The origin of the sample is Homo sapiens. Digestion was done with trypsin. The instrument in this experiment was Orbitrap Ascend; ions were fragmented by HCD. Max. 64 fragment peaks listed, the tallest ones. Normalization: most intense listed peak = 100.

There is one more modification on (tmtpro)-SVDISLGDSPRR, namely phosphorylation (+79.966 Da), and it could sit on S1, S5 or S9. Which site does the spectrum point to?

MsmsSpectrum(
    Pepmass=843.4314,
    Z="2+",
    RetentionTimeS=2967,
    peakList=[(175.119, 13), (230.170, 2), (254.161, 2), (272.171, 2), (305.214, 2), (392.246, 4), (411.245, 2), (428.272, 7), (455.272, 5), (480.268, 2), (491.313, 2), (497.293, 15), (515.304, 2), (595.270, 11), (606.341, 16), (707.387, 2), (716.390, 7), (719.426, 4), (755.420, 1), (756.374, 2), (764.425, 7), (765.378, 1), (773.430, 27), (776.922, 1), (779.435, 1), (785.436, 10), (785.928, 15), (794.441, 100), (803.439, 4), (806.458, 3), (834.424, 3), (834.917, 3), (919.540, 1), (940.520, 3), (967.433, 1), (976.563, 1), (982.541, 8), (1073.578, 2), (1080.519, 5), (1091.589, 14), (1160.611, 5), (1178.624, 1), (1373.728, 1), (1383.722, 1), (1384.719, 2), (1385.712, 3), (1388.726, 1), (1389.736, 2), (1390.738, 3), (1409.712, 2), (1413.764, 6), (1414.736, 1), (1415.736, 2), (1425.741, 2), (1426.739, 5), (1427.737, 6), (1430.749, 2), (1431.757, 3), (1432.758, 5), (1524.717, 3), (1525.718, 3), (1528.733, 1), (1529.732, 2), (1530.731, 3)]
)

Site = S9; peptide = (tmtpro)-SVDISLGDS(ph)PRR. Fits S9, not S5: y4 at 595.270, b5 at 806.458 and b8 at 1091.589. y4 at 595.270, b3 at 606.341 and b8 at 1091.589 can be matched with the modification on S9, but not with it on S1.

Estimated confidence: 99%
Fragment annotation: 175.12 (y1) | 254.16 (PR internal) | 305.21 (cleaved tag) | 392.25 (b1) | 411.25 (y3-NH3) | 428.27 (y3) | 491.31 (b2) | 497.29 (y4-H3PO4) | 595.27 (y4) | 606.34 (b3) | 707.39 (b11-H3PO4++) | 719.43 (b4) | 756.37 (b11++) | 794.44 (prec-H3PO4++) | 806.46 (b5) | 834.42 (prec-H2O++) | 834.92 (prec-NH3++) | 919.54 (b6) | 967.43 (y8) | 976.56 (b7) | 982.54 (y9-H3PO4) | 1073.58 (b8-H2O) | 1080.52 (y9) | 1091.59 (b8) | 1160.61 (b9-H3PO4) | 1413.76 (b11-H3PO4)